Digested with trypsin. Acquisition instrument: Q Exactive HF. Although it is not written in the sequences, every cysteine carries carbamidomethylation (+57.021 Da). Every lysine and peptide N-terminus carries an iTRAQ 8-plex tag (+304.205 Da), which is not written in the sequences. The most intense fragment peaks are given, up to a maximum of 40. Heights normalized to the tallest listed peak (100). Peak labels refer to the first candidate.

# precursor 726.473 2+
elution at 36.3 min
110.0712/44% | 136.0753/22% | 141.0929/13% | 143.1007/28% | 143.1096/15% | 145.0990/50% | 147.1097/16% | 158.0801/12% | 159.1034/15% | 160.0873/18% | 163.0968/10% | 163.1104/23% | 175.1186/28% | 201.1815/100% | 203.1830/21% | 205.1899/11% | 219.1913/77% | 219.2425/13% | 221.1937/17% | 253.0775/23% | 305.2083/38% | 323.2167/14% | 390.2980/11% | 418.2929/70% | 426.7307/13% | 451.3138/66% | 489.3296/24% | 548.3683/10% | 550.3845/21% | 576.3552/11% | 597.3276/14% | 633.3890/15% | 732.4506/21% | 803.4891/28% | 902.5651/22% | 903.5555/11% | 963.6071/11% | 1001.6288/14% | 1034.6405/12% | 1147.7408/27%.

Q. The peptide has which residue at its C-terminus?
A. K (lysine).

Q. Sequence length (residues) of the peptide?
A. 9 residues.

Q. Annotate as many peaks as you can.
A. 451.3138 is y1 +K; 550.3845 is y2 +V; 963.6071 is y7; 1034.6405 is y8 +A; 418.2929 is b1 +L; 489.3296 is b2 +A; 576.3552 is b3 +S; 633.3890 is b4 +G; 732.4506 is b5 +V; 803.4891 is b6 +A; 902.5651 is b7 +V; 1001.6288 is b8 +V; 390.2980 is a1; 548.3683 is a3; 305.2083 is intact tag

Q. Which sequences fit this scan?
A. LASGVAVVK
Confidence: secure
Next best: -